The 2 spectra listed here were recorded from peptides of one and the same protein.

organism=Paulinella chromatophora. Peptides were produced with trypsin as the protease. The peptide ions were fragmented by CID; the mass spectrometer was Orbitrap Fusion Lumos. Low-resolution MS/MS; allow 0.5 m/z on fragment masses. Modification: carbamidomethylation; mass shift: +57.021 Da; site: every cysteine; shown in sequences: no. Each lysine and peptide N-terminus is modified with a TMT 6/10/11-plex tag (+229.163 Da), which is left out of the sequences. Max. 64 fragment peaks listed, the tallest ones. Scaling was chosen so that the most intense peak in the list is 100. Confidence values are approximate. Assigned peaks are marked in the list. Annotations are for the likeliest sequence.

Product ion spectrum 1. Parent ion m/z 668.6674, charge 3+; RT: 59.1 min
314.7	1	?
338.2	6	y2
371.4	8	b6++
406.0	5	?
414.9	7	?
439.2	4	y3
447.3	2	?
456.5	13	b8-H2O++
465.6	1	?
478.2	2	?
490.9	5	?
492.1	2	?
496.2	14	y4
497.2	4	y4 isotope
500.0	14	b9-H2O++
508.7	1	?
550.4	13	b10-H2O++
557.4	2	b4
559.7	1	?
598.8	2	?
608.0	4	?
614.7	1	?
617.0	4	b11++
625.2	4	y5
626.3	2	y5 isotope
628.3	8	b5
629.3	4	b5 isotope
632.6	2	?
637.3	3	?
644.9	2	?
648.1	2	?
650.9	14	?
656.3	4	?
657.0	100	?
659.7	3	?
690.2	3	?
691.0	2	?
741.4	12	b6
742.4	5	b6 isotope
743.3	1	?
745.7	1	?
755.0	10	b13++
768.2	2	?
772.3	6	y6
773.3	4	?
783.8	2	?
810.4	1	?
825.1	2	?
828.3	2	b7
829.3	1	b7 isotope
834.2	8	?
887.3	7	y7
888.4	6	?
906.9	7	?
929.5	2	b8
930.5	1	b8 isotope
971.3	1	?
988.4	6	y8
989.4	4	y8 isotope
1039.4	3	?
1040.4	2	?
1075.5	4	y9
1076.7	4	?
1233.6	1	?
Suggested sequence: AQGAAISTSTDFEGTYR
Est. probability: 99%

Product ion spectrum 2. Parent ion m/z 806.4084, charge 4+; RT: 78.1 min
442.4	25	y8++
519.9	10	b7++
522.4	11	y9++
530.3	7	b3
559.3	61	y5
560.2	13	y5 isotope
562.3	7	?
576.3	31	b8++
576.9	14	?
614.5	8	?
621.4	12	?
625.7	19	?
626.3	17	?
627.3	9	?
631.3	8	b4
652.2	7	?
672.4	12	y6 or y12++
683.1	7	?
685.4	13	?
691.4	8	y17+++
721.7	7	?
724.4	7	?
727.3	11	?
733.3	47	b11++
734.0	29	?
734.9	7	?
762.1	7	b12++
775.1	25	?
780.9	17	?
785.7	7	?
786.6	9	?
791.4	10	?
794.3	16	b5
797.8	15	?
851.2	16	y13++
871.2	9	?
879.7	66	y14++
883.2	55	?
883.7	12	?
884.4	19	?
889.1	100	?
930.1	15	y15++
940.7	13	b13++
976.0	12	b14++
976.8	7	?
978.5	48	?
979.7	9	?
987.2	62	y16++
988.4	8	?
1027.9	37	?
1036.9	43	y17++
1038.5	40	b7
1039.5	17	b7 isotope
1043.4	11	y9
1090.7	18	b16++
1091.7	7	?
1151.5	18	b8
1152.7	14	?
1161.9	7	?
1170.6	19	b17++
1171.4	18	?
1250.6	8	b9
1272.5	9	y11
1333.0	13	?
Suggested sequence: SNVTYEDIVNTGKANDCPNLPESAR
Est. probability: 99%

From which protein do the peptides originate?
Photosystem II manganese-stabilizing protein (psbO, A1XYU1).

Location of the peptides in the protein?
SNVTYEDIVNTGKANDCPNLPESAR (36-60), AQGAAISTSTDFEGTYR (161-177).

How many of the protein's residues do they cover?
The peptides cover 42 of the 276 residues, i.e. 15%.